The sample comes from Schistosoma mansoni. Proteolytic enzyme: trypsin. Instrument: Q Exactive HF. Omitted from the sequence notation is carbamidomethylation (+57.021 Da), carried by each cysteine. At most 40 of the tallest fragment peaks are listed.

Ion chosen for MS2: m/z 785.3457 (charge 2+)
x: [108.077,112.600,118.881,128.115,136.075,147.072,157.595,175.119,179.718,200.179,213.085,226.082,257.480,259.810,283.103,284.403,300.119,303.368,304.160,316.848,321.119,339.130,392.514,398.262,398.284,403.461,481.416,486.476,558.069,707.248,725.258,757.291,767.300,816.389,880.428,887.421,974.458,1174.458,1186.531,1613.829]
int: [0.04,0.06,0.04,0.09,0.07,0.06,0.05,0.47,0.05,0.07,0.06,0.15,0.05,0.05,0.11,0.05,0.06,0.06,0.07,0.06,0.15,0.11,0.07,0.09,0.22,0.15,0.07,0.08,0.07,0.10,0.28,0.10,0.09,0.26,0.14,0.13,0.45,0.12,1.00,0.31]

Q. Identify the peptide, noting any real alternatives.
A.
  (-17.03)-QNGTPDSASYVYER (0.99)

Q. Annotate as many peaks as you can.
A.
m/z 136.075: immonium Y
m/z 175.119: y1
m/z 213.085: PD internal
m/z 226.082: b2
m/z 283.103: b3
m/z 300.119: PDS internal
m/z 304.160: y2
m/z 816.389: y6
m/z 887.421: y7
m/z 974.458: y8
m/z 1186.531: y10

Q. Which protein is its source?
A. Gamma-soluble NSF attachment protein (A0A3Q0KFW4), residues 106 to 119.